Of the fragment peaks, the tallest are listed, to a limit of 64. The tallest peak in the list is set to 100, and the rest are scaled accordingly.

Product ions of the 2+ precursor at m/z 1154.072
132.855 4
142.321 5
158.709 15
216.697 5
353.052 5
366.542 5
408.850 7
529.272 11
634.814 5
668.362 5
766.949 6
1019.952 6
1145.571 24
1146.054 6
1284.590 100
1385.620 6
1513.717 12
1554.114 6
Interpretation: QQPTQLVEVPWNEQTPEQR
Match probability: 0.60
Could also be: something unlisted [0.40]
Assigned peaks:
y4+	529.272
internal PTQLVE	668.362
p-NH3++	1145.571
y10+	1284.590

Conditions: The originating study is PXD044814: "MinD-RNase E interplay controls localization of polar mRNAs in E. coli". In terms of species, the sample is from Escherichia coli. Conditions of this sample: strain: chi1488 (minicell-producing); material: minicells (cell poles); extract: anti-GFP pull-down of MS2-GFP-bound RNA, on-bead tryptic digest. Cleaved with trypsin. The peptides were measured on Q Exactive Plus. Charge deconvolution was applied to those fragments whose charge was readable.